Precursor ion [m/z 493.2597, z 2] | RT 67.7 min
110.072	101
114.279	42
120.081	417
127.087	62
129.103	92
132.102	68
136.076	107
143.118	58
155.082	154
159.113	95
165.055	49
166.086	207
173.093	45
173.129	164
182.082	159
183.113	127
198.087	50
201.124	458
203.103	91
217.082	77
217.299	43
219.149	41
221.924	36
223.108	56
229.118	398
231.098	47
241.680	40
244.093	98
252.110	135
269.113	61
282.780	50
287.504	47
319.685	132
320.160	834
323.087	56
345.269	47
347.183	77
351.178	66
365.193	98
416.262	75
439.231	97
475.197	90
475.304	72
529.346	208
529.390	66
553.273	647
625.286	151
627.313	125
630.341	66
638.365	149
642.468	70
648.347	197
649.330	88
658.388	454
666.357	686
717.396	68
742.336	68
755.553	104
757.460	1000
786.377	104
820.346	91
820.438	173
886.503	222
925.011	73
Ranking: {"TTVHNIPGF": "99%"}
Formula: C45H68N12O13
Precursor mass error: +2.0 ppm
Matched intensity: 39%
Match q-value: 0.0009
From protein: Protein kintoun (DNAAF2, Q9NVR5)
Residues: 793-801
Protein's organism: Homo sapiens
Measured neutral mass: 984.505 Da
Residues whose order the peaks leave open: V3-H4
Fragment matches: 110.072 -> immonium H, 120.081 -> immonium F, 166.086 -> y(1), 203.103 -> b(2), 223.108 -> y(2), 320.160 -> y(3), 351.178 -> internal-VHN, 365.193 -> internal-HNI, 439.231 -> b(4), 553.273 -> b(5), 638.365 -> a(6), 648.347 -> b(6)-H2O, 649.330 -> b(6)-NH3, 666.357 -> b(6), 820.438 -> b(8)
Apparently also in the isolation window: VEVEIQRL, charge 2, m/z 493.29; its peaks: 132.102 -> y(1), 229.118 -> b(2), 416.262 -> y(3), 529.346 -> y(4), 658.388 -> y(5), 757.460 -> y(6), 886.503 -> y(7)

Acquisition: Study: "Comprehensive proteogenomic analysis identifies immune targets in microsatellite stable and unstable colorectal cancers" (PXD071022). Sample organism: Homo sapiens. Recorded for this sample: material: primary tumor tissue (large intestine); clinical group: colorectal adenocarcinoma; extract: HLA class I peptides (W6/32 immunoprecipitation). Digestion protocol: none (no protease). Instrument for these spectra: Orbitrap Ascend.